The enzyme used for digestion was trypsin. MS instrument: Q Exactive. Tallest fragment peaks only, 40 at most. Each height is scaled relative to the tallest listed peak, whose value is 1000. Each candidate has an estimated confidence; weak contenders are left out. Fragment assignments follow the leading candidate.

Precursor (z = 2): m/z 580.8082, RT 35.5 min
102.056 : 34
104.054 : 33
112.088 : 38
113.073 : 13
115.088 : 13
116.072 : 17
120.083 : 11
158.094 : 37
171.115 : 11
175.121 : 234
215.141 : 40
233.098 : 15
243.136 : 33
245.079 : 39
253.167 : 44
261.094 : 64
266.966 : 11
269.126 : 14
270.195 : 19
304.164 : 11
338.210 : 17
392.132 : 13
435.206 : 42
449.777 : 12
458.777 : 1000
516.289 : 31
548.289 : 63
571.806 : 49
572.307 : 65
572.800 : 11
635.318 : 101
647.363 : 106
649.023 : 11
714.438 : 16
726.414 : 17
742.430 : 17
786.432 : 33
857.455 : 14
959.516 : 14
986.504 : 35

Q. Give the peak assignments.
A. 175.121 -> y1 | 304.164 -> y2 | 435.206 -> y3 | 548.289 -> y4 | 647.363 -> y5 | 458.777 -> y7(2+) | 516.289 -> y8(2+) | 245.079 -> b2 | 726.414 -> b6 | 857.455 -> b7 | 986.504 -> b8 | 158.094 -> y1-NH3 | 786.432 -> y6-NH3 | 449.777 -> y7-H2O(2+) | 102.056 -> a1 | 571.806 -> precursor-H2O(2+) | 233.098 -> int. ME-CO | 261.094 -> int. ME | 270.195 -> int. LR | 104.054 -> imm M | 112.088 -> imm R-NH3 | 572.307 -> precursor-H2O(2+)+i

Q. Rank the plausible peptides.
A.
1. EDLRVLMER (firm, 99%)

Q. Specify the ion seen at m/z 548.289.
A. The annotation at m/z 548.289 is y4, which stands for the last 4 residues (LMER), charge 1+.

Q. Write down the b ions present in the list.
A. b2, b6, b7 and b8.

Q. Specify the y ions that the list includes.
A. y1, y2, y3, y4, y5, y7 and y8.